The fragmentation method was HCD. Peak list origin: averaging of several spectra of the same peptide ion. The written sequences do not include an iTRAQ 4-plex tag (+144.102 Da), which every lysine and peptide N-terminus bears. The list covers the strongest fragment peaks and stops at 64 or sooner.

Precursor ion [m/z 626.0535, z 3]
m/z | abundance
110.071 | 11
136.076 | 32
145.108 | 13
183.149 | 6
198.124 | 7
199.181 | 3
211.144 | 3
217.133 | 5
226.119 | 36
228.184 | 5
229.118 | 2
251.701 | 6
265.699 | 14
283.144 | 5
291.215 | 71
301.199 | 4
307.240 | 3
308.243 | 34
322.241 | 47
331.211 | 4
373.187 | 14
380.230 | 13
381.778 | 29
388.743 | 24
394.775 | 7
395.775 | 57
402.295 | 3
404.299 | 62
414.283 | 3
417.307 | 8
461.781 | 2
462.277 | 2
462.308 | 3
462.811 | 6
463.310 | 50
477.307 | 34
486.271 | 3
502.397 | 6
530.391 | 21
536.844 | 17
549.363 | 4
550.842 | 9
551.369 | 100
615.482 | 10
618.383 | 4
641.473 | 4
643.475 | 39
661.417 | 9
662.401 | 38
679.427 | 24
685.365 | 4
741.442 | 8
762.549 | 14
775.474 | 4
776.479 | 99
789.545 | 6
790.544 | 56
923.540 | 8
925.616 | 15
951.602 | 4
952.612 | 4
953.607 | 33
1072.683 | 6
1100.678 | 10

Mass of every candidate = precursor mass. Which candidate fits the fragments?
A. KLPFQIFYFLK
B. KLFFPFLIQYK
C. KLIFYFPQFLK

Best fit: C
Matched b and y ion counts: 6 for A, 4 for B and 19 for C.

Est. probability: 99%
Explained peaks: [(136.076, "Y immonium"), (145.108, "whole tag"), (198.124, "internal-PQ-CO"), (226.119, "internal-PQ"), (265.699, "b2^2"), (291.215, "y1"), (322.241, "b3^2"), (373.187, "internal-FPQ"), (380.230, "y5-NH3^2"), (388.743, "y5^2"), (395.775, "b4^2"), (404.299, "y2"), (417.307, "b1"), (462.277, "y6^2"), (477.307, "b5^2"), (486.271, "internal-PQFL"), (502.397, "a2"), (530.391, "b2"), (550.842, "b6^2"), (551.369, "y3"), (615.482, "a3"), (643.475, "b3"), (661.417, "y4-H2O"), (662.401, "y4-NH3"), (679.427, "y4"), (762.549, "a4"), (776.479, "y5"), (790.544, "b4"), (923.540, "y6"), (925.616, "a5"), (953.607, "b5"), (1072.683, "a6"), (1100.678, "b6")]